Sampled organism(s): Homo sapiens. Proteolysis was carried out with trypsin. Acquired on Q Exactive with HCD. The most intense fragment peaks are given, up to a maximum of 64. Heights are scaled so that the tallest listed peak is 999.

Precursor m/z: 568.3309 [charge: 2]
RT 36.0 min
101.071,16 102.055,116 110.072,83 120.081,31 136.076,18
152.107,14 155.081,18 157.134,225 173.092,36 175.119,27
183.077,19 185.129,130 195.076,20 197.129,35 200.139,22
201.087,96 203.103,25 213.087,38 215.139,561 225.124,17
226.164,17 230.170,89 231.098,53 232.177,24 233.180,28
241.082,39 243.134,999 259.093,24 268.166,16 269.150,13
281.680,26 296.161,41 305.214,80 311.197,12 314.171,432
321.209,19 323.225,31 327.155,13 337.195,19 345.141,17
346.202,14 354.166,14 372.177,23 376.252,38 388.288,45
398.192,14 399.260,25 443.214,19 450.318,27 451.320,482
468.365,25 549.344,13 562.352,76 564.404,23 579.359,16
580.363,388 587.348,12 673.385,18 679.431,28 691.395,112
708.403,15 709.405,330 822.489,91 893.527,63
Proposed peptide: LEALEEK[TMTpro]
Reliability: strong, 95%
Modifications: a TMTpro tag on K7; Share of listed intensity explained: 82%; Observed mass: 1134.647 Da; Order not fixed by the main ion series: L1-E2
Peak annotations: 451.320 is y1 | 580.363 is y2 | 709.405 is y3 | 822.489 is y4 | 893.527 is y5 | 243.134 is b2 | 314.171 is b3 | 562.352 is y2-H2O | 691.395 is y3-H2O | 225.124 is b2-H2O | 296.161 is b3-H2O | 215.139 is a2 | 157.134 is AL-CO internal | 173.092 is EA-CO internal | 183.077 is EA-H2O internal | 185.129 is AL internal | 201.087 is EA internal | 231.098 is EE-CO internal | 241.082 is EE-H2O internal | 259.093 is EE internal | 354.166 is LEE-H2O internal | 372.177 is LEE internal | 443.214 is EALE internal | 102.055 is immonium E | 305.214 is tag ion